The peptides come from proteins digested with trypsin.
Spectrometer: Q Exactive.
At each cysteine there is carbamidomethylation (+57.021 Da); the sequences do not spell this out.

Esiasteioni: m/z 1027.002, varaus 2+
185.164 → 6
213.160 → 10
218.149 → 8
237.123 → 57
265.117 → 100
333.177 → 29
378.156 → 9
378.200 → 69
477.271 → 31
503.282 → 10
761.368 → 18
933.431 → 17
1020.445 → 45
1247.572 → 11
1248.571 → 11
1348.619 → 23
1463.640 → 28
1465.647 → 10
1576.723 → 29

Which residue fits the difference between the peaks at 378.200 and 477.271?
gap=99.071; residue=valine (V); residue mass=99.068

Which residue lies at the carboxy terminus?
Lysine, written K.

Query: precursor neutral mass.
2051.989 Da, where the mass equals 2 times (m/z − 1.00728).

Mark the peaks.
185.164 is int(IV-CO) | 213.160 is int(IV) | 218.149 is y2 | 237.123 is a2 | 265.117 is b2 | 333.177 is y3 | 378.200 is b3 | 477.271 is b4 | 503.282 is y5 | 761.368 is y7 | 1020.445 is y10 | 1247.572 is y13 | 1248.571 is y13 iso1 | 1348.619 is y14 | 1463.640 is y15 | 1576.723 is y16

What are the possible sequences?
1. TYIVIDTGGISGDEEGIDAK 0.99

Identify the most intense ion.
m/z 265.117 is b2: the first 2 residues (TY), charge 1+.

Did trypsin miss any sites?
It has none.

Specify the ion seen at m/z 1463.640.
Peak m/z 1463.640 -> y15: the last 15 residues (DTGGISGDEEGIDAK), charge 1+.

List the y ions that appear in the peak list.
y2, y3, y5, y7, y10, y13, y14, y15 and y16.